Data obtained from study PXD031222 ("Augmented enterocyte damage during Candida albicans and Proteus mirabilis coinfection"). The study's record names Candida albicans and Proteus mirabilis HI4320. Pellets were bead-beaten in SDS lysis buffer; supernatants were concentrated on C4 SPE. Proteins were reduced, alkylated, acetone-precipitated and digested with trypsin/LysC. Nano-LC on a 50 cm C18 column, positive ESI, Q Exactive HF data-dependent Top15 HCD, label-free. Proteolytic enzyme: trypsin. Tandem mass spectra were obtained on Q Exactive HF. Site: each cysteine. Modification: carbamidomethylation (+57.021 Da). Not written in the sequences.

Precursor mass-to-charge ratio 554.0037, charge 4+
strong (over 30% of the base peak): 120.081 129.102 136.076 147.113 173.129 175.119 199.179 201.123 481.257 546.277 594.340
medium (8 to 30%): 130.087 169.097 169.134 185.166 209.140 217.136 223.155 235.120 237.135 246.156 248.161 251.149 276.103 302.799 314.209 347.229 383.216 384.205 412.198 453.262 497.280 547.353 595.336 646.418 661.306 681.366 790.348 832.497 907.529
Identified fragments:
- 120.081: imm(F)
- 136.076: imm(Y)
- 175.119: y1+
- 217.136: a2+
- 246.156: y2+
- 383.216: y3+
- 384.205: internal FVH
- 453.262: a4+
- 481.257: b4+
- 546.277: y4+
- 594.340: b5+
- 661.306: y5+
- 790.348: y6+
Proposed peptide: PFVHILQDDDNEEDYHAR (confidence 90%)
PTMs: none
Molecular formula: C96H137N27O34
Calculated mass: 2211.9821 Da
Precursor error: +1.6 ppm
Explained intensity: 38%
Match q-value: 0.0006
Taxon: Proteus mirabilis
Observed mass: 2211.986 Da
Residues whose order the peaks leave open: P1-H4, L6-E12